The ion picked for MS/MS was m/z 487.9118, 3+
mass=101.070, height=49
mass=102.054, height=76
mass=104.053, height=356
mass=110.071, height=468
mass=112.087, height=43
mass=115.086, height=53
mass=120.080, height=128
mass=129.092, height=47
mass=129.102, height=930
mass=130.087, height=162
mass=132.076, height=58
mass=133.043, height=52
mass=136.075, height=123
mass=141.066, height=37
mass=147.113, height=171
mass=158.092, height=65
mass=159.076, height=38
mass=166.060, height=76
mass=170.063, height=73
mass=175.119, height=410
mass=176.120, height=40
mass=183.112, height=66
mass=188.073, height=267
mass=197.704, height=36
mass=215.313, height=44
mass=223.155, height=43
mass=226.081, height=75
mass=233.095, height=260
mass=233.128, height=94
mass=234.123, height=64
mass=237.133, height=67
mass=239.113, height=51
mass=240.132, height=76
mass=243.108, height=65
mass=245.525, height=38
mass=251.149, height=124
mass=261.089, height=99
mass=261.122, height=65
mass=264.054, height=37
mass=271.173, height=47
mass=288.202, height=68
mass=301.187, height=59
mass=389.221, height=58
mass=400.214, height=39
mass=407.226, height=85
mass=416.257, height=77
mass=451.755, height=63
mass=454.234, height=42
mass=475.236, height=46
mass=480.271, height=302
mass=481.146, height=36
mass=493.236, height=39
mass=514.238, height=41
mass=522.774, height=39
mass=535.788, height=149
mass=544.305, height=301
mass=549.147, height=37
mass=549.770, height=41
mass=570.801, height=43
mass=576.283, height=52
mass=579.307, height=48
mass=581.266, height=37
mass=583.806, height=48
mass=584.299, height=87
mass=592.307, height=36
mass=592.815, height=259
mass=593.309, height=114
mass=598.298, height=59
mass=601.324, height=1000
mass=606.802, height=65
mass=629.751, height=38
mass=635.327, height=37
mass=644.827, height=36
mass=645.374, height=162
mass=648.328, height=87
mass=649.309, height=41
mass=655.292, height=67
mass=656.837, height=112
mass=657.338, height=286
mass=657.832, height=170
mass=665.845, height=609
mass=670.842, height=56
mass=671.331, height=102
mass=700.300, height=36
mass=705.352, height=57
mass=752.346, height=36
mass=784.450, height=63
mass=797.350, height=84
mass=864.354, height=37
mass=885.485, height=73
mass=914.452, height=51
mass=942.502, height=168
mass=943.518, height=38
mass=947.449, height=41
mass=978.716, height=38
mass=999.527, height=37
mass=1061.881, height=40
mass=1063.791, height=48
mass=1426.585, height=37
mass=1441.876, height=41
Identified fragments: y(1) 175.119, y(2) 288.202, y(3) 416.257, y(5) 645.374, y(7)++ 451.755, y(8)++ 480.271, y(9)++ 544.305, y(10)++ 601.324, y(11)++ 665.845, b(2) 261.089, y(1)-NH3 158.092, y(2)-NH3 271.173, y(6)-NH3 784.450, y(7)-NH3 885.485, y(8)-NH3 942.502, y(9)-NH3++ 535.788, y(10)-H2O++ 592.307, y(10)-NH3++ 592.815, y(11)-H2O++ 656.837, y(11)-NH3++ 657.338, a(2) 233.095, internal GT-H2O 141.066, internal GT 159.076, internal NQ 243.108, imm Q 101.070, imm E 102.054, imm M 104.053, imm R-NH3 112.087, y(1) isotope 176.120
Sequence: MENQGTRTQQIR
Certainty: 99%
Theoretical neutral mass: 1460.7154 Da | Explained intensity: 48% | Bonds covered: 9 of 11 | Neutral mass: 1460.714 Da | Residues whose order the peaks leave open: T6-R7, T8-Q9

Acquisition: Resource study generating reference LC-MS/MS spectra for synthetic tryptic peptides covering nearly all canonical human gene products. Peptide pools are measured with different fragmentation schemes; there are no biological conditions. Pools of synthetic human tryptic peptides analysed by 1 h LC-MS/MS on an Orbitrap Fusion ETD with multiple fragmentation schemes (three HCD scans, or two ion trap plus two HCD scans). Experimental condition: run type: standard. Peptide fragmentation: HCD. The peptides are synthetic standards.